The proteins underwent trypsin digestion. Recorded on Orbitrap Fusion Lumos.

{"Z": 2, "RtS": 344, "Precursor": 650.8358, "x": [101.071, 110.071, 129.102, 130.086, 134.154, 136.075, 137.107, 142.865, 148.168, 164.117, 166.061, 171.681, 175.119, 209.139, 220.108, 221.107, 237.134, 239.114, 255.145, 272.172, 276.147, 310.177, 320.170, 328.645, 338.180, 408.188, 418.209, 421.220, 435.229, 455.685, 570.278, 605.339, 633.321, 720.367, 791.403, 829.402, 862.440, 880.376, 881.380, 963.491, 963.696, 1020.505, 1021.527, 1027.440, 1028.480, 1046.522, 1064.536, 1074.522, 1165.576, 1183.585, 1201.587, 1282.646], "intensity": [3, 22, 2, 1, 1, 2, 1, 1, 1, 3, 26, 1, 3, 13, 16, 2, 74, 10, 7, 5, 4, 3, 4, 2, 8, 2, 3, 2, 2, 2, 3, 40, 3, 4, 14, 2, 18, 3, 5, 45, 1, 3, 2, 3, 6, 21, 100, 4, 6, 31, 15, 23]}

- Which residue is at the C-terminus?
  R (arginine).

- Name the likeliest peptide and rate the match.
  VHTTAADGLYPR [99%]

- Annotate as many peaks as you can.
  110.071 imm. H | 136.075 imm. Y | 175.119 y1 | 209.139 a2 | 237.134 b2 | 239.114 HT internal | 255.145 y2-NH3 | 272.172 y2 | 320.170 b3-H2O | 338.180 b3 | 418.209 y3-NH3 | 421.220 b4-H2O | 435.229 y3 | 605.339 y5 | 720.367 y6 | 791.403 y7 | 862.440 y8 | 963.491 y9 | 1046.522 y10-H2O | 1064.536 y10 | 1183.585 y11-H2O | 1201.587 y11

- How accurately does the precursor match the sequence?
  -0.1 ppm, based on a calculated m/z of 650.8359.

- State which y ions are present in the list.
  y1, y2, y3, y5, y6, y7, y8, y9, y10 and y11.

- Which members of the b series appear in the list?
  b2 and b3.

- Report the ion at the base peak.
  m/z 1064.536, ion y10, the last 10 residues (TTAADGLYPR), charge 1+.